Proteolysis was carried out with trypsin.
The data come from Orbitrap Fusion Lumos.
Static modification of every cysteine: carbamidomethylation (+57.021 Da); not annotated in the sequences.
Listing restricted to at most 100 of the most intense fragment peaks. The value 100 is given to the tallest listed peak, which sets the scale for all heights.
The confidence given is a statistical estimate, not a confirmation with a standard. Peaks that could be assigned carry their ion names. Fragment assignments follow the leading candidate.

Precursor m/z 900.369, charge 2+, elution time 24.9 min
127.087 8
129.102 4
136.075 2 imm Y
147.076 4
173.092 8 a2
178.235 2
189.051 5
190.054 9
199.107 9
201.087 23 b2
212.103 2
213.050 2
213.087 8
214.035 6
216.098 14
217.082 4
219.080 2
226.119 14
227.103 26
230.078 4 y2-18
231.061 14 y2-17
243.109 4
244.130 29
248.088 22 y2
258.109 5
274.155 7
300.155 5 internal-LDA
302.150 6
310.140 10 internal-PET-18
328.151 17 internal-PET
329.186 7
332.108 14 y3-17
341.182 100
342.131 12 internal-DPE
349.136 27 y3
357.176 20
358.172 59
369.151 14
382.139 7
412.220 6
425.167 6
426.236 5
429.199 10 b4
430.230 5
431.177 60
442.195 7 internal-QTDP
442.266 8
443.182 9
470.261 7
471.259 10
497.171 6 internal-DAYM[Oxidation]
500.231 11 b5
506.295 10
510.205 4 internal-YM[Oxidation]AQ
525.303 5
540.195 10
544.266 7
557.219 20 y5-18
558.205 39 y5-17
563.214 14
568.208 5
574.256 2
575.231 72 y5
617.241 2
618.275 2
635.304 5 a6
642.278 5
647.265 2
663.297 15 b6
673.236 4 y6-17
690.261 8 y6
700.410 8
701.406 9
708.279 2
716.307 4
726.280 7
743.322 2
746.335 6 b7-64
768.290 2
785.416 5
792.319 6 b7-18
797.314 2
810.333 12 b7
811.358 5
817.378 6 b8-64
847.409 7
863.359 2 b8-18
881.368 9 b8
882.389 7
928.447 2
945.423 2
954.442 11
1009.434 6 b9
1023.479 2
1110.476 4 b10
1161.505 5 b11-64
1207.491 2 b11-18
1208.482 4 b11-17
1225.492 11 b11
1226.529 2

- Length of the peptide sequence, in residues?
  Number of residues: 16.

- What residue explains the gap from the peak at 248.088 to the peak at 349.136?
  A difference of 101.048 is observed; it matches threonine (T), residue mass 101.048.

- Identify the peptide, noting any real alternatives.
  {"AELDAYM[Oxidation]AQTDPETND": 0.99}

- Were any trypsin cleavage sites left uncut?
  No site was missed.